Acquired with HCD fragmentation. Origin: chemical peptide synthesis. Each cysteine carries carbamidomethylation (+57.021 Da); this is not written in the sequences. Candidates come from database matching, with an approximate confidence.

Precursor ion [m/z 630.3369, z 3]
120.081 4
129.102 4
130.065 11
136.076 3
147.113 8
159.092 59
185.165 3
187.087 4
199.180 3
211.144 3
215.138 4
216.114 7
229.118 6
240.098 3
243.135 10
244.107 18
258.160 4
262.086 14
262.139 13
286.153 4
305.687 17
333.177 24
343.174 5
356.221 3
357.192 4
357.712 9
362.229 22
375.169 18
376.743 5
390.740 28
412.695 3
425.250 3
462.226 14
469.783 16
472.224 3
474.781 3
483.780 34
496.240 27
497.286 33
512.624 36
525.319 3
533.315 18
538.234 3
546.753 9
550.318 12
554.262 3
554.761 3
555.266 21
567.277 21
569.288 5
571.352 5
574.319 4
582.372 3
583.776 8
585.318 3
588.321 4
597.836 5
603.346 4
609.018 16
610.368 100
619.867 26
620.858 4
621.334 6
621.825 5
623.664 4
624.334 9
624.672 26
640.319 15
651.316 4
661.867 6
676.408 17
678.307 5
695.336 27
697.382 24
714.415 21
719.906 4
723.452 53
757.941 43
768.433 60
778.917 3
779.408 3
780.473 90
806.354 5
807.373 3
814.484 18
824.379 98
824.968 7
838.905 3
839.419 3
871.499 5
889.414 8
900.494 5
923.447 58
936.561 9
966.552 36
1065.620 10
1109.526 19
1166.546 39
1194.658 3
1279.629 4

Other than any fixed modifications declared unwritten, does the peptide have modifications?
Modifications to report: none.

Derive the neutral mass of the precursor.
M = (m/z − 1.00728) × 3 = 1887.989 Da.

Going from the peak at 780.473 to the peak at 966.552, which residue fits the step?
Subtraction gives 186.079, which matches the residue mass of tryptophan (W) (186.079).

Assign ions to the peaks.
ion	m/z
y1	147.11
y2	262.14
y3	333.18
y4	496.24
y5	567.28
y6	695.34
y7	824.38
y7^2+	412.70
y8	923.45
y8^2+	462.23
y9	1109.53
y9^2+	555.27
y10	1166.55
y10^2+	583.78
y11	1279.63
y11^2+	640.32
b5	497.29
b6	610.37
b6^2+	305.69
b7	723.45
b7^2+	362.23
b8	780.47
b8^2+	390.74
b9	966.55
b9^2+	483.78
b10	1065.62
b10^2+	533.32
b11	1194.66
b11^2+	597.84
b12^2+	661.87
b13^2+	697.38
b14^2+	778.92
y1-H2O	129.10
y6-NH3	678.31
y9-NH3^2+	546.75
a6	582.37
prec-H2O^3+	624.33
internal GW-CO	216.11
internal VE	229.12
internal GW	244.11
internal WV-CO	258.16
internal WV	286.15
internal GWV	343.17
internal LGW	357.19
Y immonium	136.08
W immonium	159.09

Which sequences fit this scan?
  RGSPVLLGWVEQAYADK (confidence 99%)

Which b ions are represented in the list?
b5, b6, b7, b8, b9, b10, b11, b12, b13 and b14.